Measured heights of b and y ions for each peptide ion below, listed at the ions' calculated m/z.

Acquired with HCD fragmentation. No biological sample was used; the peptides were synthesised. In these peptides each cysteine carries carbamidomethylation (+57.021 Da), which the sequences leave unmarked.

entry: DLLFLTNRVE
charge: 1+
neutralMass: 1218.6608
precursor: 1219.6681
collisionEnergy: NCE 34
mz: [148.06, 229.12, 247.13, 342.20, 403.23, 489.27, 517.27, 602.35, 618.32, 703.40, 731.40, 878.47, 973.55, 991.56, 1072.61, 1104.64]
ab: [1, 17, 2, 55, 9, 37, 7, 11, 7, 7, 7, 3, 48, 7, 20, 100]
annotation: ["y1+", "b2+", "y2+", "b3+", "y3+", "b4+", "y4+", "b5+", "y5+", "b6+", "y6+", "y7+", "b8+", "y8+", "b9+", "y9+"]

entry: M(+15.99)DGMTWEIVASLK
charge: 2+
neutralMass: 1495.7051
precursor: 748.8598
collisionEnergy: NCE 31
mz: [147.11, 260.20, 263.07, 320.09, 347.23, 418.27, 451.13, 473.27, 517.33, 523.80, 552.18, 630.42, 738.26, 759.46, 867.30, 945.54, 980.39, 1046.59, 1177.63, 1234.65, 1349.68]
ab: [22, 15, 98, 100, 38, 59, 13, 1, 47, 2, 7, 37, 2, 63, 5, 75, 2, 85, 16, 23, 11]
annotation: ["y1+", "y2+", "b2+", "b3+", "y3+", "y4+", "b4+", "y8++", "y5+", "y9++", "b5+", "y6+", "b6+", "y7+", "b7+", "y8+", "b8+", "y9+", "y10+", "y11+", "y12+"]

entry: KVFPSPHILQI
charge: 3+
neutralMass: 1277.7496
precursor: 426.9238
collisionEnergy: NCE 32
mz: [132.10, 228.17, 280.17, 328.69, 375.24, 397.22, 453.76, 472.29, 510.31, 559.32, 574.33, 656.38, 793.44, 906.52, 1019.60]
ab: [24, 5, 1, 1, 14, 100, 27, 3, 8, 10, 3, 12, 38, 5, 3]
annotation: ["y1+", "b2+", "b5++", "b6++", "b3+", "b7++", "b8++", "b4+", "b9++", "b5+", "b10++", "b6+", "b7+", "b8+", "b9+"]

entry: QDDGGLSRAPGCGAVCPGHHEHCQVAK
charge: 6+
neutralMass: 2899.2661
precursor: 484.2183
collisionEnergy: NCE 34
mz: [147.11, 218.15, 244.09, 317.22, 415.19, 433.87, 450.71, 473.16, 487.22, 504.74, 527.75, 573.27, 601.78, 605.31, 607.76, 636.28, 650.30, 721.33, 730.32, 742.37, 779.85, 871.41, 1008.47]
ab: [28, 17, 7, 7, 4, 12, 12, 26, 18, 13, 15, 15, 16, 9, 7, 4, 100, 7, 31, 9, 12, 7, 8]
annotation: ["y1+", "y2+", "b2+", "y3+", "b8++", "y11+++", "b9++", "b5+", "y12+++", "y8++", "b11++", "y9++", "y10++", "y5+", "b12++", "b13++", "y11++", "b15++", "y12++", "y6+", "y13++", "y7+", "y8+"]

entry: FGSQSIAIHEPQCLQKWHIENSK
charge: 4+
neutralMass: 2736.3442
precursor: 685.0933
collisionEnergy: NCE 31
mz: [147.11, 205.10, 234.14, 243.13, 292.13, 348.19, 420.19, 457.23, 477.23, 507.22, 521.28, 535.77, 556.62, 585.31, 590.31, 645.32, 648.32, 706.69, 727.37, 744.38, 773.40, 834.42, 835.41, 845.09, 864.10, 864.42, 898.94, 913.45, 967.47, 1024.01, 1041.55, 1059.53]
ab: [30, 68, 14, 9, 22, 23, 9, 10, 17, 8, 12, 17, 13, 9, 23, 30, 12, 30, 28, 34, 65, 79, 44, 26, 49, 100, 29, 38, 40, 18, 13, 25]
annotation: ["y1+", "b2+", "y2+", "y6+++", "b3+", "y3+", "b4+", "y7++", "y4+", "b5+", "y8++", "b10++", "y13+++", "y9++", "y5+", "y15+++", "b12++", "y17+++", "y6+", "y18+++", "y19+++", "y13++", "b21+++", "y21+++", "y22+++", "b22+++", "y14++", "y7+", "y15++", "y16++", "y8+", "y17++"]

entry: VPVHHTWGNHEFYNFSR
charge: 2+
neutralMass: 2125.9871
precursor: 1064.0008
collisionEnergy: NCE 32
mz: [175.12, 197.13, 262.15, 296.20, 409.22, 433.26, 523.26, 570.31, 647.81, 671.36, 686.33, 721.34, 728.82, 779.35, 802.87, 833.39, 847.88, 857.44, 859.89, 914.46, 916.41, 933.43, 962.44, 965.94, 1014.47, 1028.51, 1099.50, 1165.56, 1213.54, 1270.56, 1294.61, 1441.68, 1456.64, 1557.69, 1604.74, 1694.75, 1718.78, 1831.80, 1930.87]
ab: [19, 29, 11, 6, 7, 64, 17, 32, 3, 19, 18, 3, 7, 12, 2, 43, 55, 6, 4, 3, 80, 1, 23, 7, 44, 7, 25, 7, 13, 63, 6, 4, 68, 100, 2, 65, 1, 9, 7]
annotation: ["y1+", "b2+", "y2+", "b3+", "y3+", "b4+", "y4+", "b5+", "b11++", "b6+", "y5+", "b12++", "y11++", "y12++", "b13++", "y6+", "y13++", "b7+", "b14++", "b8+", "y14++", "b15++", "y7+", "y15++", "y16++", "b9+", "y8+", "b10+", "y9+", "y10+", "b11+", "b12+", "y11+", "y12+", "b13+", "y13+", "b14+", "y14+", "y15+"]

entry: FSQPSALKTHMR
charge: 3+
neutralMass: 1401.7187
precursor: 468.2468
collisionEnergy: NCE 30
mz: [175.12, 235.11, 306.16, 336.68, 428.74, 443.22, 472.26, 520.79, 544.27, 584.82, 628.33, 672.36, 785.45, 856.48, 943.51, 1040.57]
ab: [34, 23, 2, 2, 2, 6, 11, 52, 16, 100, 17, 10, 6, 3, 6, 9]
annotation: ["y1+", "b2+", "y2+", "y5++", "y7++", "y3+", "y8++", "y9++", "y4+", "y10++", "y11++", "y5+", "y6+", "y7+", "y8+", "y9+"]

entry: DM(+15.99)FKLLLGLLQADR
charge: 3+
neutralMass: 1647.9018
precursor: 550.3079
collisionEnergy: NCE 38
mz: [175.12, 245.12, 263.07, 290.15, 301.67, 361.18, 410.14, 467.76, 489.24, 538.23, 602.33, 651.32, 715.41, 764.40, 772.43, 877.49, 885.52, 934.51, 998.60, 1047.59, 1111.68]
ab: [44, 2, 22, 10, 5, 46, 11, 1, 100, 6, 81, 19, 11, 16, 51, 3, 8, 18, 2, 5, 2]
annotation: ["y1+", "y4++", "b2+", "y2+", "y5++", "y3+", "b3+", "b8++", "y4+", "b4+", "y5+", "b5+", "y6+", "b6+", "y7+", "b7+", "y8+", "b8+", "y9+", "b9+", "y10+"]

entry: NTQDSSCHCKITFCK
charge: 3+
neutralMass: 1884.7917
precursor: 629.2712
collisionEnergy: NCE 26
mz: [147.11, 216.10, 459.18, 714.32, 771.83, 835.86, 886.38]
ab: [10, 24, 7, 46, 87, 100, 10]
annotation: ["y1+", "b2+", "b4+", "y11++", "y12++", "y13++", "y14++"]

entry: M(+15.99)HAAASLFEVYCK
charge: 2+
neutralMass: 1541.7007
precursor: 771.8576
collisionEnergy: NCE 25
mz: [147.11, 285.10, 307.14, 356.14, 427.18, 470.21, 487.72, 498.21, 537.26, 569.28, 585.24, 618.79, 698.32, 698.33, 698.34, 845.39, 845.40, 958.47, 974.44, 1045.50, 1073.51, 1116.54, 1187.58, 1236.57, 1258.61, 1395.67]
ab: [10, 100, 34, 66, 32, 38, 6, 28, 7, 19, 7, 2, 28, 28, 28, 29, 29, 11, 18, 36, 19, 37, 68, 11, 77, 5]
annotation: ["y1+", "b2+", "y2+", "b3+", "b4+", "y3+", "b9++", "b5+", "b10++", "y4+", "b6+", "b11++", "y5+", "b7+", "y12++", "y6+", "b8+", "y7+", "b9+", "y8+", "b10+", "y9+", "y10+", "b11+", "y11+", "y12+"]